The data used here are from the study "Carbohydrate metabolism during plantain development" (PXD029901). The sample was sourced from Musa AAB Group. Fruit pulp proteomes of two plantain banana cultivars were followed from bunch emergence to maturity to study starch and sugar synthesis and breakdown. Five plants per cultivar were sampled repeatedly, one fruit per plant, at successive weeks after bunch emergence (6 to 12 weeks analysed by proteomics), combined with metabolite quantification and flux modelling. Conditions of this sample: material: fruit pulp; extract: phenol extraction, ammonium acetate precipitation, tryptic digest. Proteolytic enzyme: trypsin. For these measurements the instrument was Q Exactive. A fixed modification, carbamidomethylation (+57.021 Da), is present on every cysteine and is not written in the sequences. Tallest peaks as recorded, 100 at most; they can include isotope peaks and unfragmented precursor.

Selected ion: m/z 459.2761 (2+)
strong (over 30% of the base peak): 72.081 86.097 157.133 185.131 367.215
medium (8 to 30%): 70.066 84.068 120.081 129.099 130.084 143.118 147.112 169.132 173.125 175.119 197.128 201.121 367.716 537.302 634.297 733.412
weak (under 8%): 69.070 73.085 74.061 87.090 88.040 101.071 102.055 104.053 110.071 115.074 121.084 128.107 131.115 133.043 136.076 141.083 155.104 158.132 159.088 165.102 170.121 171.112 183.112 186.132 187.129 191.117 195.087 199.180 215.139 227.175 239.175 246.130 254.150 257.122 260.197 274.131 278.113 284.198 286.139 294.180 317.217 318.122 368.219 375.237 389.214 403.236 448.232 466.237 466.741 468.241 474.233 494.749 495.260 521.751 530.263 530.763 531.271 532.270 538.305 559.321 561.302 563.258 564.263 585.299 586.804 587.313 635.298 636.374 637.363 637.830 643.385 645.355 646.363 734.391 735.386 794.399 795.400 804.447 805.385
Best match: LAPVGYGIK (prob. 99%)
Modifications: none | Molecular formula: C44H72N10O11 | Theoretical neutral mass: 916.5382 Da | Intensity explained: 65% | Backbone bonds with an ion: 7 of 8 | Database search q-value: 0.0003 | Neutral mass: 916.538 Da
Fragment annotation: y1 (147.112), y2 (260.197), y3 (317.217), y5 (537.302), y6 (636.374), y7 (733.412), y7 2+ (367.215), y8 (804.447), b2 (185.131), y1-NH3 (130.084), a2 (157.133), int(GI-CO) (143.118), int(PV-CO) (169.132), int(GI) (171.112), int(PV) (197.128), int(PVG) (254.150), int(GYG) (278.113), int(PVGYG) (474.233), int(PVGYGI) (587.313), immonium P (70.066), immonium V (72.081), immonium L/I (86.097), immonium Y (136.076), immonium V isotope (73.085), y7 2+ isotope (367.716), y7 2+ 2nd isotope (368.219), y5 isotope (538.305)